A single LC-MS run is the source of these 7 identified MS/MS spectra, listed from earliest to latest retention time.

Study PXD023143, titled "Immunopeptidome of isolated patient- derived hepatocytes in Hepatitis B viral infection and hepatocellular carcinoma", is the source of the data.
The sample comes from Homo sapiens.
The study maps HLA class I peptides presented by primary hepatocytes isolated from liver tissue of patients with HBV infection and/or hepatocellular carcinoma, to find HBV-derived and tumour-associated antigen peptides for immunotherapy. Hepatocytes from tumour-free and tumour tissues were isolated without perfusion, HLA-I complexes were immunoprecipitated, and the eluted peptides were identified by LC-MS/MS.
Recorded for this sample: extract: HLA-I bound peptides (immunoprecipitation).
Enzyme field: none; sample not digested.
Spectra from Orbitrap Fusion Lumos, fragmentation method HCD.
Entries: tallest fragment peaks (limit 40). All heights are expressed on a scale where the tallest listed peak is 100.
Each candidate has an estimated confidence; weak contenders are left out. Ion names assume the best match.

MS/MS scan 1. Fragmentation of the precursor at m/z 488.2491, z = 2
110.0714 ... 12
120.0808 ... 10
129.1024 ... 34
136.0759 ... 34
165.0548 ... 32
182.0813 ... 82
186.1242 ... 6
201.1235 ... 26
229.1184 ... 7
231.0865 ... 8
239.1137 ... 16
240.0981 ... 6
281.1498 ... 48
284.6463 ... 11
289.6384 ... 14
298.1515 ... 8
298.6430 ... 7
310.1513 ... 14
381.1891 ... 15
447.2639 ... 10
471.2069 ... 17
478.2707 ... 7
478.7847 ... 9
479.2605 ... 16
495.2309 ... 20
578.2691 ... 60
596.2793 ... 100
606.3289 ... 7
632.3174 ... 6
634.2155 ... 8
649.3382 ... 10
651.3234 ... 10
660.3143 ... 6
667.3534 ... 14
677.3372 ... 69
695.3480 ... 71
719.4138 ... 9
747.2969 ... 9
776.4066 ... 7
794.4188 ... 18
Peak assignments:
mz,ion
182.08,y1
281.15,y2
239.11,b2
310.15,b3
381.19,b4
495.23,b5
596.28,b6
298.64,b6^2
695.35,b7
794.42,b8
578.27,b6-18
289.64,b6-18^2
677.34,b7-18
776.41,b8-18
667.35,a7
201.12,TV internal
110.07,Imm-H
136.08,Imm-Y
Best match: THAANTVVY
Posterior probability: 0.99
Other possibilities: n/a
Formula: C43H66N12O14 | Calculated mass: 974.4821 Da

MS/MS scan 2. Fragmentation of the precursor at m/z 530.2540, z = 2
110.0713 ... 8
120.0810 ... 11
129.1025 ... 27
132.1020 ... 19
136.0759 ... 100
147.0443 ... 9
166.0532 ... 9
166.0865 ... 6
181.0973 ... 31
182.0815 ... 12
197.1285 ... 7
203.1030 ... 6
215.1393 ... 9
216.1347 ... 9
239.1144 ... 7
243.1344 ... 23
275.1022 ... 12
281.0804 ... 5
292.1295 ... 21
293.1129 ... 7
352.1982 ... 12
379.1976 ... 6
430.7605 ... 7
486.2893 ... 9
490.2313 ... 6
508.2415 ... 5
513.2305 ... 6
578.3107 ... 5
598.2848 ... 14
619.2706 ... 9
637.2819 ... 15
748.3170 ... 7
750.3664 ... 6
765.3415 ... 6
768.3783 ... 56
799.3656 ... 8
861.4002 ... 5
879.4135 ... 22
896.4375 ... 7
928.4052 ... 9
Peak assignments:
mz,ion
132.10,y1
768.38,y6
896.44,y7
292.13,b2
799.37,b6
928.41,b7
243.13,y2-18
750.37,y6-18
879.41,y7-17
275.10,b2-17
490.23,b4-17
216.13,SK internal
293.11,YE internal
379.20,SKY internal
508.24,SKYE internal
136.08,Imm-Y
Best match: YQSKYEEL
Posterior probability: 0.99
Other possibilities: n/a
Formula: C48H70N10O17 | Calculated mass: 1058.4920 Da

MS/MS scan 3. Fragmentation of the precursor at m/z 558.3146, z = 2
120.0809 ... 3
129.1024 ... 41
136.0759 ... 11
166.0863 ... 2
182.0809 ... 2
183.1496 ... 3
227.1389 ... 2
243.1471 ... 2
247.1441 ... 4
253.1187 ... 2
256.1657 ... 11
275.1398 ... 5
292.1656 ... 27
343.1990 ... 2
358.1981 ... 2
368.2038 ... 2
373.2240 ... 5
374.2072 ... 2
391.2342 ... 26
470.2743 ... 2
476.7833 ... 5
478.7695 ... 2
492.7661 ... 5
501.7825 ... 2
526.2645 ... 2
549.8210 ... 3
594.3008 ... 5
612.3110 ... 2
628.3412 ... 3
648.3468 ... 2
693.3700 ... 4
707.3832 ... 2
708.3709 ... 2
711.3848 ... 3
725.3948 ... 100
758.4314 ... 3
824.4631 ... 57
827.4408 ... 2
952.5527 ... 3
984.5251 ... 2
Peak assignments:
mz,ion
358.20,y3
628.34,y5
725.39,y6
824.46,y7
952.55,y8
476.78,y8^2
292.17,b2
391.23,b3
758.43,b6
984.53,b8
492.77,b8^2
707.38,y6-18
708.37,y6-17
275.14,b2-17
373.22,b3-18
374.21,b3-17
470.27,b4-18
368.20,PRN internal
594.30,PRNPE internal
136.08,Imm-Y
Best match: YKVPRNPEL
Posterior probability: 0.99
Other possibilities: n/a
Formula: C51H82N14O14 | Calculated mass: 1114.6135 Da

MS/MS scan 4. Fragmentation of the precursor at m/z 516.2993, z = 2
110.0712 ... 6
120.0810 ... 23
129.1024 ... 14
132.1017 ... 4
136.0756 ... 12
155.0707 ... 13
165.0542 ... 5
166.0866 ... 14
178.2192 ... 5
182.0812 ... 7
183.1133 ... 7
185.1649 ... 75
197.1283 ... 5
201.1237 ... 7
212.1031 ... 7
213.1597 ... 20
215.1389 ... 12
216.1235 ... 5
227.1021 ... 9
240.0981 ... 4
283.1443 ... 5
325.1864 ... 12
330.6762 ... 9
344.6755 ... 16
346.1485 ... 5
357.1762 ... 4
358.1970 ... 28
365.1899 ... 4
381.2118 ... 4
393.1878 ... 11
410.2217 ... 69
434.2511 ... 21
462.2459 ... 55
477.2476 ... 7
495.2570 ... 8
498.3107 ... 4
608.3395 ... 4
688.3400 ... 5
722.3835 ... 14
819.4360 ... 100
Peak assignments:
mz,ion
132.10,y1
358.20,y3
495.26,y4
608.34,y5
722.38,y6
819.44,y7
410.22,y7^2
213.16,b2
477.25,y4-18
185.16,a2
212.10,PN internal
227.10,PE internal
325.19,LPN internal
462.25,PNIH internal
688.34,PNIHPE internal
110.07,Imm-H
Best match: VLPNIHPEL
Posterior probability: 0.98
Other possibilities: n/a
Formula: C48H78N12O13 | Calculated mass: 1030.5811 Da

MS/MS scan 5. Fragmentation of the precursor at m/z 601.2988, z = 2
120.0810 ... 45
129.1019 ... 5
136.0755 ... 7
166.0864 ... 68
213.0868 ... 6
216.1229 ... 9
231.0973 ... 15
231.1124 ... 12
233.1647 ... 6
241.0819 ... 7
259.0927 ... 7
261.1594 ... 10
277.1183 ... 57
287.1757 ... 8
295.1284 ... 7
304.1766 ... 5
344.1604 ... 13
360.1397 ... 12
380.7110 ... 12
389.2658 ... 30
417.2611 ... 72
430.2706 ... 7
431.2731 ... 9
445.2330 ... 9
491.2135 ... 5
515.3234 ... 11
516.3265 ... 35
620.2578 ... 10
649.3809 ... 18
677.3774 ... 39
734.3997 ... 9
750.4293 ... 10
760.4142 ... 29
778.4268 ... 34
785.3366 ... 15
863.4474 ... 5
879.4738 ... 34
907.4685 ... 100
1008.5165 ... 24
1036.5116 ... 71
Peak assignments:
mz,ion
166.09,y1
295.13,y2
785.34,y6
304.18,b2
417.26,b3
677.38,b5
778.43,b6
907.47,b7
1036.51,b8
277.12,y2-18
760.41,b6-18
380.71,b6-18^2
445.23,b7-18^2
389.27,a3
649.38,a5
750.43,a6
879.47,a7
1008.52,a8
213.09,TE-18 internal
231.10,TE internal
233.16,FI-28 internal
241.08,EE-18 internal
259.09,EE internal
261.16,FI internal
360.14,TEE internal
491.21,PYTE internal
620.26,PYTEE internal
120.08,Imm-F
136.08,Imm-Y
Best match: RFIPYTEEF
Posterior probability: 0.99
Other possibilities: n/a
Formula: C58H80N12O16 | Calculated mass: 1200.5815 Da

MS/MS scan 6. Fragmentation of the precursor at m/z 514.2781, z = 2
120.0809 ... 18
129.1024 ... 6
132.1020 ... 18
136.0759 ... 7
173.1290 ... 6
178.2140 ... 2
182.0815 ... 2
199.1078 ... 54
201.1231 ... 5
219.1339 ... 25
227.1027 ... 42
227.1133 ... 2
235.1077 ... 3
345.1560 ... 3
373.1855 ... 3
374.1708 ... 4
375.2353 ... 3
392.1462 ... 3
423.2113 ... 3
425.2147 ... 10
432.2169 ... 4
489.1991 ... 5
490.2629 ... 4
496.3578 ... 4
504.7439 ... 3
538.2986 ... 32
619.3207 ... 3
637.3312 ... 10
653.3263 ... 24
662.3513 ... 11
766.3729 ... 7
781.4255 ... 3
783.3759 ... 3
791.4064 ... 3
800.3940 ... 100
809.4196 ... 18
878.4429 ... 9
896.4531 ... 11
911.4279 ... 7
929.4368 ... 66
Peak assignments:
mz,ion
132.10,y1
219.13,y2
662.35,b6
809.42,b7
896.45,b8
201.12,y2-18
791.41,b7-18
878.44,b8-18
781.43,a7
120.08,Imm-F
Best match: KFIDTGFSL
Posterior probability: 0.85
Other possibilities: another sequence or form (0.15)
Formula: C49H74N10O14 | Calculated mass: 1026.5386 Da

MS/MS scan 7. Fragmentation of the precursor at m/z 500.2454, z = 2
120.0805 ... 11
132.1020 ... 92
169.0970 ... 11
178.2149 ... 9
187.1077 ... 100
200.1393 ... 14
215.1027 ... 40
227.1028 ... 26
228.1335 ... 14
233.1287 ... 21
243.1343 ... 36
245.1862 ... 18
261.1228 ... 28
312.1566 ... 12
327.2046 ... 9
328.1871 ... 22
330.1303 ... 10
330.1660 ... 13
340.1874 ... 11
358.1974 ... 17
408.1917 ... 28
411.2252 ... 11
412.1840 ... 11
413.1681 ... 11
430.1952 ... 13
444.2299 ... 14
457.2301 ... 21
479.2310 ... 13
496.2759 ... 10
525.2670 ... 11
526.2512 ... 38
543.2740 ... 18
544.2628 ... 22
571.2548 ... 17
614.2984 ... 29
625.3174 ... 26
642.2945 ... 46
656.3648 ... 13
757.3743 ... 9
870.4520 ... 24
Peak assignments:
mz,ion
132.10,y1
358.20,y3
261.12,b2
408.19,b3
571.25,b4
642.29,b5
243.13,y2-18
340.19,y3-18
411.23,y4-18
233.13,a2
614.30,a5
479.23,FYAP internal
120.08,Imm-F
Best match: PYFYAPEL
Posterior probability: 0.99
Other possibilities: n/a
Formula: C51H66N8O13 | Calculated mass: 998.4749 Da